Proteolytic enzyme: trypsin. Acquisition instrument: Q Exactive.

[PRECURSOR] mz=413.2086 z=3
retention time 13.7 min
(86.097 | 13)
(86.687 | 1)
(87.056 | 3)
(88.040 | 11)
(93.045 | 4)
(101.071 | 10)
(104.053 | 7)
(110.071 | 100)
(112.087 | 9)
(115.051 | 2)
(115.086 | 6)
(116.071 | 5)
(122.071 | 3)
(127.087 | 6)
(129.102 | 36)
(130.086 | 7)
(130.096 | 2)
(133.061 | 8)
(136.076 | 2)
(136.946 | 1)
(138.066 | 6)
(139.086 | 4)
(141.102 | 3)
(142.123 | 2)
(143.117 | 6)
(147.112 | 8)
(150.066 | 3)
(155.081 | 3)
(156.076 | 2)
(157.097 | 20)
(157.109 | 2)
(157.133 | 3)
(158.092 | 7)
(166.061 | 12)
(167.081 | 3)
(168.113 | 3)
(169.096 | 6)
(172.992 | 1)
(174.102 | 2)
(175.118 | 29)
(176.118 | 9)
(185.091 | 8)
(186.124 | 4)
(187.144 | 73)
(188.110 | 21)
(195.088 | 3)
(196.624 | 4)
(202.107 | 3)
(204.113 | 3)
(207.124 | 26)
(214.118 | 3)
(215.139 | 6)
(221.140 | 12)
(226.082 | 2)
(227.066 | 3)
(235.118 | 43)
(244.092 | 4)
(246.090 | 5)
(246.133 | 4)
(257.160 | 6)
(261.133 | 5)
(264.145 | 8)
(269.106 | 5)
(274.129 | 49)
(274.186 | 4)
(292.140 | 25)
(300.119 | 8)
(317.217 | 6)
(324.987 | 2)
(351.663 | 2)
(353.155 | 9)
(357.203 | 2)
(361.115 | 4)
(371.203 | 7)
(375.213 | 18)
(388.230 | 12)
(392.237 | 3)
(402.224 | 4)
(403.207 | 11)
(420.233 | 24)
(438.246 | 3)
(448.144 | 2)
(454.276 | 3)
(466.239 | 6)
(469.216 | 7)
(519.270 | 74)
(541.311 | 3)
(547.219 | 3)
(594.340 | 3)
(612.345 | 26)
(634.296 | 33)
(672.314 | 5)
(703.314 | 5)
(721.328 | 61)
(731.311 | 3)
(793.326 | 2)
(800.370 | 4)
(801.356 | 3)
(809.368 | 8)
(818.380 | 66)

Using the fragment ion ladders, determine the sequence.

The 3+ precursor ion, m/z 413.2086, has neutral mass 1236.604 Da.

y ladder, starting at 19.018 for water plus a proton, read from the C-terminus:
y1 175.118: +156.100 = R
y2 274.186: +99.068 = V
y3 388.230: +114.044 = N
y4 519.270: +131.040 = M
y5 634.296: +115.026 = D
y6 721.328: +87.032 = S
y7 818.380: +97.052 = P
From: last y ion; to: whole peptide (MH+); difference: 419.23 = residues not identified by this step

b ions: N-terminus first, starting mass one proton (1.007):
b2 186.124: +185.117 = possibly G + K
b4 420.233: +234.109 = possibly A + Y, or F + S, or H + P

Partial sequence: [185.117 Da][234.109 Da]PSDMNVR.

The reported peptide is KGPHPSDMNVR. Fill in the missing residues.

Gap 185.117 -> KG (185.116)
Gap 234.109 -> PH (234.112)
Its calculated mass is 1236.603 Da, and the precursor gives 1236.604.

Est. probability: 99%
Peak assignments:
| m/z | ion |
|---|---|
| 87.056 | Imm-N |
| 88.040 | Imm-D |
| 104.053 | Imm-M |
| 110.071 | Imm-H |
| 112.087 | Imm-R-NH3 |
| 127.087 | internal GP-CO |
| 155.081 | internal GP |
| 157.097 | internal PS-CO |
| 157.109 | y1-H2O |
| 158.092 | y1-NH3 |
| 167.081 | internal PS-H2O |
| 168.113 | b2-H2O |
| 169.096 | b2-NH3 |
| 175.118 | y1 |
| 185.091 | internal PS |
| 186.124 | b2 |
| 202.107 | b4-NH3(2+) |
| 207.124 | internal PH-CO |
| 214.118 | internal NV |
| 235.118 | internal PH |
| 246.090 | internal MN |
| 257.160 | y2-NH3 |
| 274.186 | y2 |
| 292.140 | internal GPH |
| 300.119 | internal PSD |
| 351.663 | b7-NH3(2+) |
| 361.115 | internal DMN |
| 371.203 | y3-NH3 |
| 388.230 | y3 |
| 392.237 | a4 |
| 402.224 | b4-H2O |
| 403.207 | b4-NH3 |
| 420.233 | b4 |
| 469.216 | y8-H2O(2+) |
| 519.270 | y4 |
| 634.296 | y5 |
| 703.314 | y6-H2O |
| 721.328 | y6 |
| 800.370 | y7-H2O |
| 801.356 | y7-NH3 |
| 818.380 | y7 |
Likely interfering peptide: TLASHGIK, charge 2, m/z 413.74; its peaks: y1 147.112, b2 215.139, y3 317.217, y4 454.276, y5 541.311, y6 612.345